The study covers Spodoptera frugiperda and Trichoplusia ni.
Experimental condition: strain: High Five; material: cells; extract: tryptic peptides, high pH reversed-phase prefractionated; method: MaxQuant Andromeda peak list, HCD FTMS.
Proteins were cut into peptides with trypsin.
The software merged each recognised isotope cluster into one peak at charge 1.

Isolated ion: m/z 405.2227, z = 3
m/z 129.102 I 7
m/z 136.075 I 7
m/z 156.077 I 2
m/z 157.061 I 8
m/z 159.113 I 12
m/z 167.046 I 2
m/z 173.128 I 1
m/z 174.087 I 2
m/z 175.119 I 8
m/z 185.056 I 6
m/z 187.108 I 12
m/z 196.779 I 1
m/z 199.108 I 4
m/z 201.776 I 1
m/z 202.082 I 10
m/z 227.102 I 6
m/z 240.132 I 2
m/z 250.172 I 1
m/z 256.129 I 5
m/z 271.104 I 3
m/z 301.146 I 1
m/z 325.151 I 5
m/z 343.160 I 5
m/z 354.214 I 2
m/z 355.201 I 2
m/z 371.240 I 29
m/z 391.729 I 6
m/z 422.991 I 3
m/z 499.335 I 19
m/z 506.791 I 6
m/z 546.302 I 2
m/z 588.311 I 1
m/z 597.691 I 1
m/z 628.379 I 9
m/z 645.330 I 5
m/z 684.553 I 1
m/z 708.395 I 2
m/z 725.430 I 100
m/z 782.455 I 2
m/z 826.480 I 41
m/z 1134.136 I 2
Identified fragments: int SV-CO = 159.113, a2 = 174.087, y1 = 175.119, b2-NH3 = 185.056, int SV = 187.108, int TP = 199.108, b2 = 202.082, int PE = 227.102, y4++ = 250.172, b3-H2O = 271.104, y3-NH3 = 354.214, y3 = 371.240, y4 = 499.335, y9++ = 506.791, y5 = 628.379, y6-NH3 = 708.395, y6 = 725.430, y7 = 826.480
Proposed peptides:
  SNSVTPEKPVR (0.99)
Modified residues: none
Elemental formula: C51H88N16O18
Calculated monoisotopic mass: 1212.6463 Da
Mass error: +0.0 ppm
Share of listed intensity explained: 79%
Bond coverage: 7 of 10
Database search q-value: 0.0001
From protein: Drebrin-like protein (LOC113497588, A0A7E5VXH4)
Position in protein: 290-300
Species: Trichoplusia ni
Precursor neutral mass: 1212.646 Da
Stretches of unproven order: S1-N2, S3-V4, P9-V10